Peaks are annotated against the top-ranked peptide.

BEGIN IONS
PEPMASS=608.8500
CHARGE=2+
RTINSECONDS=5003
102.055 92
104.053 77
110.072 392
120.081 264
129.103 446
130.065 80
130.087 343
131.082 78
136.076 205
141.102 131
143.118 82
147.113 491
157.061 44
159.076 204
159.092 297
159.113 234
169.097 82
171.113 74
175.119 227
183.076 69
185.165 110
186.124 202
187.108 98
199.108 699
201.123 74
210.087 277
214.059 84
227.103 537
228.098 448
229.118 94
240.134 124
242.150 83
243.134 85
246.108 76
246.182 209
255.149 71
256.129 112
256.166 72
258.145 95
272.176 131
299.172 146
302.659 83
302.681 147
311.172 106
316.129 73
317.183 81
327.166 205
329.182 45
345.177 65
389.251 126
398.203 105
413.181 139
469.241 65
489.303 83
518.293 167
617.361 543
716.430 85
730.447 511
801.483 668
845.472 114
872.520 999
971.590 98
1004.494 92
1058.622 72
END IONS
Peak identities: 102.055 -> immonium E | 131.082 -> a2 | 159.076 -> b2 | 175.119 -> y1 | 228.098 -> b3-H2O | 240.134 -> int SVA-H2O | 242.150 -> int VAA | 246.108 -> b3 | 256.166 -> int AAI | 258.145 -> int SVA | 317.183 -> a4 | 327.166 -> b4-H2O | 329.182 -> int SVAA | 345.177 -> b4 | 389.251 -> y3 | 398.203 -> b5-H2O | 469.241 -> b6-H2O | 518.293 -> y4 | 617.361 -> y5 | 730.447 -> y6 | 801.483 -> y7 | 872.520 -> y8 | 971.590 -> y9 | 1058.622 -> y10
Call: ASSVAAIVETLR, secure
Modified residues: none
Formula: C52H93N15O18
Precursor mass error: +2.6 ppm
Explained intensity: 42%
Cleavages seen: 9 of 11
Neutral mass: 1215.685 Da
Residues whose order the peaks leave open: A1-S2, T10-L11

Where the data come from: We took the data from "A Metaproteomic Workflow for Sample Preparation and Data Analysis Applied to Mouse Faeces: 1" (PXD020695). Experimental condition: organism: mouse gut metagenome; material: faeces. Digested with trypsin. Mass spectrometer: Q Exactive HF. Fragmentation method: HCD.